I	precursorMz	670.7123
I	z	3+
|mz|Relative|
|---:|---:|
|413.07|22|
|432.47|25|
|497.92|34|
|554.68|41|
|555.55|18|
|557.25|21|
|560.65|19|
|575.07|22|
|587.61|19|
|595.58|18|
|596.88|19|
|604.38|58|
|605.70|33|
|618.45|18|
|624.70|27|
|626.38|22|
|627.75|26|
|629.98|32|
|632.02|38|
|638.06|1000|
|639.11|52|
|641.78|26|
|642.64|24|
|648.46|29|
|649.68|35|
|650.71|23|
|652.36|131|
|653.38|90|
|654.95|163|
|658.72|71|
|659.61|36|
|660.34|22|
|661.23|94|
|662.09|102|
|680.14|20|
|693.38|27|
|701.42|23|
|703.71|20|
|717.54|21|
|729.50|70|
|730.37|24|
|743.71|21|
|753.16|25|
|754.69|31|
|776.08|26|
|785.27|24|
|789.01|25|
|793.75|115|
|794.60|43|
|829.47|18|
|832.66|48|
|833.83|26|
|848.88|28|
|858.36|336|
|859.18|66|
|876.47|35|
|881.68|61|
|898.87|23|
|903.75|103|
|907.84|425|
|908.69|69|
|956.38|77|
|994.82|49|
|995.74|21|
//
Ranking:
#1 VPVEQVTQLLADLSAGNKK (prob. 0.99)
Mass error: -0.3 ppm
Intensity explained: 54%
Bond coverage: 10 of 18
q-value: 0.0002
From protein: glycine--tRNA ligase (SELMODRAFT_268613, D8SH68)
Protein positions: 634-652
Protein's organism: Selaginella moellendorffii
Precursor neutral mass: 2009.115 Da
Order not fixed by the main ion series: Q5-V6, T7-Q8, L13-K19
Peak annotations: 638.06 y18+++ | 652.36 b6 | 717.54 y7 | 793.75 y15++ | 832.66 y8 | 833.83 y8 isotope | 858.36 y16++ | 881.68 b8 | 903.75 y9 | 907.84 y17++ | 994.82 b9 | 995.74 b9 isotope

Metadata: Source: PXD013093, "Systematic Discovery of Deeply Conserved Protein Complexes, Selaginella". Organism(s): Selaginella moellendorffii. The proteins had been digested by trypsin. These spectra were measured on Orbitrap Fusion Lumos. The fragment scans are low resolution (about ±0.5 m/z).